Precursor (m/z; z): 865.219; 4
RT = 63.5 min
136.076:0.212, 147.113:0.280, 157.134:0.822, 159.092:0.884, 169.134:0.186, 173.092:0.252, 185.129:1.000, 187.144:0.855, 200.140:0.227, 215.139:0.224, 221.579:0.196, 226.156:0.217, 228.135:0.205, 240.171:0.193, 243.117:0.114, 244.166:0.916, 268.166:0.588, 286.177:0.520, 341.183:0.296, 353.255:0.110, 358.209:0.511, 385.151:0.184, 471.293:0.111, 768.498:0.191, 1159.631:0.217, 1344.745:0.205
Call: LATLGGSQALGLDKEIGNFEVGKEFDALLINPK
Conf.: good, 90%
Cleavages seen: 9 of 32
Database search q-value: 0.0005
Neutral mass: 3456.847 Da
Marked peaks:
y1: 147.113
y2: 244.166
y3: 358.209
y4: 471.293
y7: 768.498
y10: 1159.631
y12: 1344.745
b2: 185.129
b3: 286.177
y2-H2O: 226.156
y3-NH3: 341.183
b3-H2O: 268.166
a2: 157.134
AT internal: 173.092
TL-CO internal: 187.144
IN-CO internal: 200.140
TL internal: 215.139
IN internal: 228.135

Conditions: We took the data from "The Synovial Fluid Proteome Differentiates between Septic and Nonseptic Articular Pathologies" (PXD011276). Sample species: Equus caballus. Conditions of this sample: material: synovial fluid; health: osteoarthritis; extract: ProteoMiner low-abundance protein enrichment, on-bead tryptic digest. The proteins were cleaved with trypsin. MS instrument: Q Exactive.